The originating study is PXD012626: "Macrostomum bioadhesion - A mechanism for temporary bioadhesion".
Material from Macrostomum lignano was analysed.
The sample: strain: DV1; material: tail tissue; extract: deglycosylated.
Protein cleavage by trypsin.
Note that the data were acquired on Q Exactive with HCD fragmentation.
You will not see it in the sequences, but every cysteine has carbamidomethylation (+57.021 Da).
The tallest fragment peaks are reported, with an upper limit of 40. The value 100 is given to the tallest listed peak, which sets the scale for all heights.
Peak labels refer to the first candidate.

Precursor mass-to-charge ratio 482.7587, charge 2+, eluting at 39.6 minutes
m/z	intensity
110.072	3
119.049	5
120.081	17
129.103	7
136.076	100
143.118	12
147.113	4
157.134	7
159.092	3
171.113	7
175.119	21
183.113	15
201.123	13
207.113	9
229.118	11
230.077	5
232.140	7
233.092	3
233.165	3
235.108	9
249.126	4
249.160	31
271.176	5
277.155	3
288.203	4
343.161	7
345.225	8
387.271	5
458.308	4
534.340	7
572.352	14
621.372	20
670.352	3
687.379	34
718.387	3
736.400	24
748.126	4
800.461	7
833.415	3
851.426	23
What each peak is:
175.119,y1
288.203,y2
387.271,y3
534.340,y4
621.372,y5
736.400,y6
851.426,y7
229.118,b2
271.176,y2-NH3
718.387,y6-H2O
833.415,y7-H2O
201.123,a2
120.081,imm(F)
Hits: {"LDDSFVIR": "99%"}
Modifications: none
Formula: C43H69N11O14
Theoretical neutral mass: 963.5025 Da
Share of listed intensity explained: 33%
Bond coverage: 7 of 7
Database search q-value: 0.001
Precursor neutral mass: 963.503 Da
Stretches of unproven order: none